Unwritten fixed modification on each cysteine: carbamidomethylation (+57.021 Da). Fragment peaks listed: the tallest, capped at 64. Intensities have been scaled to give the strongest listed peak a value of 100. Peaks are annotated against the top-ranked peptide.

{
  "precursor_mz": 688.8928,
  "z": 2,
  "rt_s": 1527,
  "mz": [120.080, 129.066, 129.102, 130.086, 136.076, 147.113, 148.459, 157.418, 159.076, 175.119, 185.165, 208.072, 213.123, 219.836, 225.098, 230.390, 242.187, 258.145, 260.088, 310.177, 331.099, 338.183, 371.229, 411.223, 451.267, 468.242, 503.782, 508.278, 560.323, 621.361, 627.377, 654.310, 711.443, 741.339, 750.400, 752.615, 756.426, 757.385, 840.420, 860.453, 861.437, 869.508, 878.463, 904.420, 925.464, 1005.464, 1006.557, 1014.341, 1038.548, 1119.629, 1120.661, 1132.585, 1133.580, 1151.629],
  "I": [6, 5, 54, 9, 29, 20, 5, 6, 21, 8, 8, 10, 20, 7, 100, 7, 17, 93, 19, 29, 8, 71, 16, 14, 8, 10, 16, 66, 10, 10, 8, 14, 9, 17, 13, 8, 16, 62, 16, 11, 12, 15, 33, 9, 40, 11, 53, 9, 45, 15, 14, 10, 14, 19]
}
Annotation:
129.102  y1-18
130.086  y1-17
136.076  imm Y
147.113  y1
159.076  b2
242.187  IK internal
258.145  b3
310.177  y2
371.229  b4
411.223  y3
503.782  y8^2+
508.278  y4
560.323  y9^2+
621.361  y5
627.377  b6
750.400  y6
756.426  b7
860.453  y7-18
861.437  y7-17
869.508  b8
878.463  y7
1006.557  y8
Top hit: SAVIKQEIPTYK
Probability correct: 99%
Not ruled out: none
Bonds covered: 10 of 11
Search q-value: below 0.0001
Organism: Flavobacterium johnsoniae
Observed mass: 1375.771 Da
Residues the ladder does not order: S1-A2
Likely co-fragmented peptide: SHIIAISGEGTYK (2+, m/z 688.36): b2 225.098, b3 338.183, b4 451.267, y4 468.242, y6 654.310, y7 741.339, y9 925.464, y10 1038.548, y11 1151.629

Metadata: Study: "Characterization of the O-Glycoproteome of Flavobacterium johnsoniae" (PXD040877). The analysed material came from Flavobacterium johnsoniae UW101. Sample conditions: strain: UW101; extract: SDS-PAGE gel bands, trypsin digest. Digest: trypsin. The experiment used Orbitrap Fusion Lumos as its mass spectrometer.